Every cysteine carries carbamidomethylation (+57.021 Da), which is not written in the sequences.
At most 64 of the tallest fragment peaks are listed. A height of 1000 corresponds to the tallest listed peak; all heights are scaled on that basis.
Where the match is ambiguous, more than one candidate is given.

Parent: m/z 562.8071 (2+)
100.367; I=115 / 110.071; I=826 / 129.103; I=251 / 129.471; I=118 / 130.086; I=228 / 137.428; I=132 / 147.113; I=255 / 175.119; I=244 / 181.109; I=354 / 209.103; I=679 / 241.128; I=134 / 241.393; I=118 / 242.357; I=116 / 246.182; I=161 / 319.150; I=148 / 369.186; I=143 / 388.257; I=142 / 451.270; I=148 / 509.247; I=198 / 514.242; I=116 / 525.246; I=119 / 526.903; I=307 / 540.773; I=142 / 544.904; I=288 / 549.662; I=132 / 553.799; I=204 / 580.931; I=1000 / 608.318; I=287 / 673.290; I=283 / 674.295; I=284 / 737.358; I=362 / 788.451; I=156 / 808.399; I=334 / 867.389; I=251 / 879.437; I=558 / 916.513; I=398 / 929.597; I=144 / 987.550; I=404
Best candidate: HAQTAVEAAVK, probability 0.99
PTMs: none
Formula: C48H81N15O16
Calculated monoisotopic mass: 1123.5986 Da
Backbone bonds with an ion: 9 of 10
Protein: Probable 2-methylcitrate dehydratase (PDH1, Q12428)
Residues: 323-333
Order not shown by the fragments: T4-A5
What each peak is:
100.367; I=115 ? / 110.071; I=826 Imm-H / 129.103; I=251 y_1-H2O / 129.471; I=118 ? / 130.086; I=228 y_1-NH3 / 137.428; I=132 ? / 147.113; I=255 y_1 / 175.119; I=244 ? / 181.109; I=354 a_2 / 209.103; I=679 b_2 / 241.128; I=134 ? / 241.393; I=118 ? / 242.357; I=116 ? / 246.182; I=161 y_2 / 319.150; I=148 b_3-H2O / 369.186; I=143 b_7^2 / 388.257; I=142 y_4 / 451.270; I=148 ? / 509.247; I=198 b_5 / 514.242; I=116 ? / 525.246; I=119 ? / 526.903; I=307 ? / 540.773; I=142 ? / 544.904; I=288 ? / 549.662; I=132 ? / 553.799; I=204 precursor-H2O^2 / 580.931; I=1000 ? / 608.318; I=287 b_6 / 673.290; I=283 ? / 674.295; I=284 ? / 737.358; I=362 b_7 / 788.451; I=156 y_8 / 808.399; I=334 b_8 / 867.389; I=251 ? / 879.437; I=558 b_9 / 916.513; I=398 y_9 / 929.597; I=144 ? / 987.550; I=404 y_10

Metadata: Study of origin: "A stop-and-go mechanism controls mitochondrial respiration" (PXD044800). The sample analysed here came from Saccharomyces cerevisiae. Sample details: material: mitochondria. Protein cleavage by trypsin. Acquisition instrument: Orbitrap Exploris 480.